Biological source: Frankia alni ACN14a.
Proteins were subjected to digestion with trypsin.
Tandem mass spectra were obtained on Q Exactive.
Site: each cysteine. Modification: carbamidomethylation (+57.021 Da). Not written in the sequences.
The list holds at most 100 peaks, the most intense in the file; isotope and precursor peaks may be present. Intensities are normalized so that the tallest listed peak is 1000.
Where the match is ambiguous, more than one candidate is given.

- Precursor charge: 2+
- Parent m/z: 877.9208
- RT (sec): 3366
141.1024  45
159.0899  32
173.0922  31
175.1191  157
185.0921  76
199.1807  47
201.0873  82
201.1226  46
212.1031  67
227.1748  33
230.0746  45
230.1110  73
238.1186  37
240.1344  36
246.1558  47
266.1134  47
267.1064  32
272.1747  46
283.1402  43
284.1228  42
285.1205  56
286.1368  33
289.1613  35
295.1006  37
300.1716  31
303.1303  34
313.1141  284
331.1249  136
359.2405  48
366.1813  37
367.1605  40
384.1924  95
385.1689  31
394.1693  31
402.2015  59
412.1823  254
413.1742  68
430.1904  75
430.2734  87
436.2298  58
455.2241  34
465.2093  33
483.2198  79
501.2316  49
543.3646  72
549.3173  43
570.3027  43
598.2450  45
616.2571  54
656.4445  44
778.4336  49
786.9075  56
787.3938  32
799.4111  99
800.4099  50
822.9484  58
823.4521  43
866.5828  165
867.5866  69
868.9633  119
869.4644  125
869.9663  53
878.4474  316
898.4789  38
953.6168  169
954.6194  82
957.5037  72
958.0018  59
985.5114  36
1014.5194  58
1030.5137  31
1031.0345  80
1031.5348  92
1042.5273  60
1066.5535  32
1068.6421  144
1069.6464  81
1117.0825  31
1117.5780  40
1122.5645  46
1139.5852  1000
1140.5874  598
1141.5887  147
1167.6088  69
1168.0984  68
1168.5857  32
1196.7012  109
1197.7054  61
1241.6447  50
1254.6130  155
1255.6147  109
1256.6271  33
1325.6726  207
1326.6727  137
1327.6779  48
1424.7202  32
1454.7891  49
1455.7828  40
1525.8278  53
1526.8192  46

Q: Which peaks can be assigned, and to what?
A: [(1139.5852, "y10"), (1140.5874, "y10 13C"), (313.1141, "b4-18"), (412.1823, "b5-18"), (175.1191, "y1"), (1254.6130, "y11"), (1141.5887, "y10 13C2"), (331.1249, "b4"), (1255.6147, "y11 13C"), (799.4111, "y6"), (483.2198, "b6-18"), (430.1904, "b5"), (1042.5273, "y9"), (402.2015, "a5"), (436.2298, "y3"), (616.2571, "b7"), (800.4099, "y6 13C"), (501.2316, "b6"), (201.1226, "int. TV"), (1122.5645, "y10-17"), (598.2450, "b7-18"), (230.0746, "b3"), (570.3027, "y10^2+"), (549.3173, "y4"), (284.1228, "int. ADP"), (898.4789, "y7"), (985.5114, "y8"), (289.1613, "y2"), (303.1303, "a4"), (1256.6271, "y11 13C2"), (1424.7202, "y13")]

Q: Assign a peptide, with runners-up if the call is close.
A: N[+0.9840]GGTVADPGSVSYLFNR
Posterior probability: 0.98